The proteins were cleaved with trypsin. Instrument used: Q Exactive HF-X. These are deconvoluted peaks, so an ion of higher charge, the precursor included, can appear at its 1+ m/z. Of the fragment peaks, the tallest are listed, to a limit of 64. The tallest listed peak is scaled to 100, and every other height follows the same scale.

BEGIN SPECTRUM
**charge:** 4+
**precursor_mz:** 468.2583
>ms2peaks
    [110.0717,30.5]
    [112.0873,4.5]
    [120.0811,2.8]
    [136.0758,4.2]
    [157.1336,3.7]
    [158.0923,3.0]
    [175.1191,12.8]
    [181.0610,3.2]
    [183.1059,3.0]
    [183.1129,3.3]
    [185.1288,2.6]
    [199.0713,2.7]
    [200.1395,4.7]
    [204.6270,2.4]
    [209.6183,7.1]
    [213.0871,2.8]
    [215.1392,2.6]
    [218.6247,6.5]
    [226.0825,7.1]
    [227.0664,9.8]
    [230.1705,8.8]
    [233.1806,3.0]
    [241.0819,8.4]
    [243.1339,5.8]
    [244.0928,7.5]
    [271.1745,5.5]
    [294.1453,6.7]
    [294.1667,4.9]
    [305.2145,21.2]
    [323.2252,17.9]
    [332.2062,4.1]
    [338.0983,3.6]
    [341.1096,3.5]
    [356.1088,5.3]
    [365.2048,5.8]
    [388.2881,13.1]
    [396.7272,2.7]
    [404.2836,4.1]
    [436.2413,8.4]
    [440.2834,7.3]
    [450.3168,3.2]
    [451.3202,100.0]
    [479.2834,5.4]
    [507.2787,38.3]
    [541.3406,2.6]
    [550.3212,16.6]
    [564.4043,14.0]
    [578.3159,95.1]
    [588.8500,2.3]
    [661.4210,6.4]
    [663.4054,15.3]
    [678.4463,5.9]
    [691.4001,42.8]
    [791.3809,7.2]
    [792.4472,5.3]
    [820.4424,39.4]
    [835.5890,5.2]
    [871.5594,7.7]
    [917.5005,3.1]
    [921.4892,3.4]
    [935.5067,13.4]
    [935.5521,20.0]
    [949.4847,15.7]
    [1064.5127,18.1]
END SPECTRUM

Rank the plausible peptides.
1. RHAAAALEEDQNIK[TMTpro], near certain

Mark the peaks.
- 110.07: Imm-H
- 112.09: Imm-R-NH3
- 157.13: internal-AL-CO
- 183.11: b(3)++
- 185.13: internal-AL
- 209.62: b(4)-H2O++
- 215.14: internal-LE-CO
- 218.62: b(4)++
- 243.13: internal-LE
- 244.09: internal-DQ
- 294.17: b(2)
- 305.21: whole tag
- 365.20: b(3)
- 436.24: b(4)
- 451.32: y(1)
- 479.28: a(5)
- 507.28: b(5)
- 550.32: a(6)
- 564.40: y(2)
- 578.32: b(6)
- 661.42: y(3)-NH3
- 663.41: a(7)
- 678.45: y(3)
- 691.40: b(7)
- 792.45: a(8)
- 820.44: b(8)
- 921.49: a(9)
- 935.51: precursor++
- 949.48: b(9)
- 1064.51: b(10)

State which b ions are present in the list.
b2, b3, b4, b5, b6, b7, b8, b9 and b10.

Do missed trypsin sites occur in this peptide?
The count is 1, after R1.